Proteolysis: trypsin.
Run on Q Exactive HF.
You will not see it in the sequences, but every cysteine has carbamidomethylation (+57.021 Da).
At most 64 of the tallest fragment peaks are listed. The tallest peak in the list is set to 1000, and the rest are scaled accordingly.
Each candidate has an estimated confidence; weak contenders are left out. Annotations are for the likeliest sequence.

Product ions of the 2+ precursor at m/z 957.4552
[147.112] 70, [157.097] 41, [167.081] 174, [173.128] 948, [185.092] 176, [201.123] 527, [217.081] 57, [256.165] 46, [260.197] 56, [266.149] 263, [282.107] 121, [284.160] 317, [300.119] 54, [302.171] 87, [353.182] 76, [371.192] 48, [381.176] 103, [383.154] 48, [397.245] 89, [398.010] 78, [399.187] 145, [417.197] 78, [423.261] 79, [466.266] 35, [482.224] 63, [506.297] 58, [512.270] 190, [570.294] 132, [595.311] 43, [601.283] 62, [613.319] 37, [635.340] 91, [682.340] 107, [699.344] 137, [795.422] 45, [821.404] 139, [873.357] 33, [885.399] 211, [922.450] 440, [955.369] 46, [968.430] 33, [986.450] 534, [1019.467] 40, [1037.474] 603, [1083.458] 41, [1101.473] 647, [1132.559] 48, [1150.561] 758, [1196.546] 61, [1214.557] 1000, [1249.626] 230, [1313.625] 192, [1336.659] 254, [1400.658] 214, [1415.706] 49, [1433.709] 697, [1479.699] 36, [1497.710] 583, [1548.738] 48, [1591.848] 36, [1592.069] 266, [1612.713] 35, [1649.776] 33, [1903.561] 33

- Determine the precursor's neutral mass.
  Evaluating 2 × (m/z − 1.00728) gives 1912.896 Da.

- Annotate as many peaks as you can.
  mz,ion
147.11,y1
157.10,int(PS-CO)
167.08,int(PS-H2O)
173.13,a2
185.09,int(PS)
201.12,b2
217.08,int(TD)
260.20,y2
282.11,int(DPS-H2O)
284.16,b3-H2O
300.12,int(DPS)
302.17,b3
397.25,int(PSVL)
399.19,b4-H2O
417.20,b4
423.26,y3
506.30,y4-CH4SO
512.27,int(PSVLD)
570.29,y4
601.28,b6
613.32,int(PSVLDT)
635.34,y5-CH4SO
682.34,b7-H2O
795.42,b8-H2O
821.40,y7-CH4SO
885.40,y7
922.45,y8-CH4SO
968.43,y8-H2O
986.45,y8
1037.47,y9-CH4SO
1083.46,y9-H2O
1101.47,y9
1150.56,y10-CH4SO
1196.55,y10-H2O
1214.56,y10
1249.63,y11-CH4SO
1313.63,y11
1336.66,y12-CH4SO
1400.66,y12
1433.71,y13-CH4SO
1479.70,y13-H2O
1497.71,y13
1548.74,y14-CH4SO
1649.78,y15-CH4SO

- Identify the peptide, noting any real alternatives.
  SLTDPSVLDTGEEM[Oxidation]YIK
Estimated confidence: near certain, 99%